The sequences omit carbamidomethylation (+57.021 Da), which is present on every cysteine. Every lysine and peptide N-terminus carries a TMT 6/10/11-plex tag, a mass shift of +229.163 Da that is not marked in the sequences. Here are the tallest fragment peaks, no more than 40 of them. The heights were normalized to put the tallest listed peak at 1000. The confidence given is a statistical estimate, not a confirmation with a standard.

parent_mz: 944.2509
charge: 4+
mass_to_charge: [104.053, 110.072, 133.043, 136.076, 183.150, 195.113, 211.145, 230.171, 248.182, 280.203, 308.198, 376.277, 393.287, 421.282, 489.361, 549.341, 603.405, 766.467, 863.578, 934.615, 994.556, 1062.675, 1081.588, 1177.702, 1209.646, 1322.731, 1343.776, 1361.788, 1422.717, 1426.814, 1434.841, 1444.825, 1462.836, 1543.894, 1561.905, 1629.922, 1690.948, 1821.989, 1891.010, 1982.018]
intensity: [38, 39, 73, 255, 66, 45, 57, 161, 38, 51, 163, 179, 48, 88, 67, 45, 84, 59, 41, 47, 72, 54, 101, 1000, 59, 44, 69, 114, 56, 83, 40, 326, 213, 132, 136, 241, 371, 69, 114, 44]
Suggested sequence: KYLAGADPSTVEMCYPPIIQSGGNYNLK - almost certain, 99%
Mods: only the fixed ones
Molecular formula: C161[13C]12H272N37[15N]3O49S2
Monoisotopic mass: 3772.9777 Da
Intensity explained: 91%
Backbone bonds with an ion: 19 of 27
Residues the ladder does not order: K1-L3, G5-A6, P8-S9, P16-I18, G22-N24
Peak annotations: 104.053 M immonium, 133.043 C(cam) immonium, 136.076 Y immonium, 183.150 int PI-CO, 195.113 int PP, 211.145 int PI, 230.171 intact tag, 308.198 int PPI, 376.277 y1, 421.282 int PPII, 489.361 y2, 549.341 int PPIIQ, 603.405 y3, 766.467 y4, 863.578 b3, 934.615 b4, 994.556 y7, 1062.675 b6, 1081.588 y8, 1177.702 b7, 1209.646 y9, 1322.731 y10, 1343.776 b9-H2O, 1361.788 b9, 1434.841 a10, 1444.825 b10-H2O, 1462.836 b10, 1543.894 b11-H2O, 1561.905 b11, 1629.922 y13, 1690.948 b12, 1821.989 b13, 1982.018 b14

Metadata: The specimen is from Homo sapiens. Conditions of this sample: strain: iPSC line with NKX2-1 GFP and SFTPC tdTomato reporters; material: iPSC-derived alveolar epithelial type 2 cells; genotype: doxycycline-inducible KRAS G12D in AAVS1; extract: whole proteome; tmt mix: doxycycline vs vehicle. Cleavage enzyme: trypsin. For these measurements the instrument was Q Exactive HF-X. Where isotope peaks gave a fragment's charge, it was converted to its singly charged m/z.